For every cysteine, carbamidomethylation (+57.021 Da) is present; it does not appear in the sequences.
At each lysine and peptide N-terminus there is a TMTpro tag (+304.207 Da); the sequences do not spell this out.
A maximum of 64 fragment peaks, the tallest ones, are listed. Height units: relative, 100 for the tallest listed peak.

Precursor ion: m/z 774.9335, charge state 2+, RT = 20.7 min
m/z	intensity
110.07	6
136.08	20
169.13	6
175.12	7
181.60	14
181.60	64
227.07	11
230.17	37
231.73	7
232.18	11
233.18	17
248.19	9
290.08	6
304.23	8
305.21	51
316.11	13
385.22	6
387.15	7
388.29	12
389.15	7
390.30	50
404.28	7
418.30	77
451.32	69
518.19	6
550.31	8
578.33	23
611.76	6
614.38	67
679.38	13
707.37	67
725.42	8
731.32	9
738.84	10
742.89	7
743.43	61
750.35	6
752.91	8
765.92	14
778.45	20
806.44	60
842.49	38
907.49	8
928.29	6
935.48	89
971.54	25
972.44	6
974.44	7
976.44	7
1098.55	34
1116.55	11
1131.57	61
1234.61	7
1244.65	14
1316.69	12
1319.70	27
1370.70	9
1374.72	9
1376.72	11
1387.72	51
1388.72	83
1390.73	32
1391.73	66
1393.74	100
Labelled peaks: 935.48: b(5); 418.30: b(1); 451.32: y(1); 707.37: b(3); 614.38: y(2); 1131.57: y(6); 743.43: y(3); 806.44: b(4); 305.21: intact tag; 390.30: a(1); 842.49: y(4); 1098.55: b(6); 971.54: y(5); 578.33: b(2); 778.45: a(4); 136.08: imm Y; 765.92: p-18^2; 679.38: a(3); 725.42: y(3)-18; 907.49: a(5); 389.15: internal CEV; 290.08: internal CE; 518.19: internal CEVE
ID: ICEVEYK
Estimated probability: 99%
Other contenders: nothing close
Calculated mass: 1547.8515 Da; Precursor error: +0.6 ppm; Share of listed intensity explained: 54%; Cleavages seen: 6 of 6; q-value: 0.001; Protein match: Deoxynucleoside triphosphate triphosphohydrolase SAMHD1 (Samhd1, Q60710)

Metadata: Species of origin: Mus musculus. Experimental condition: multiplex: pooled TMTpro-16plex channels of mixed experimental conditions. Digestion protease: trypsin. Instrument: Orbitrap Eclipse (fragmentation by HCD).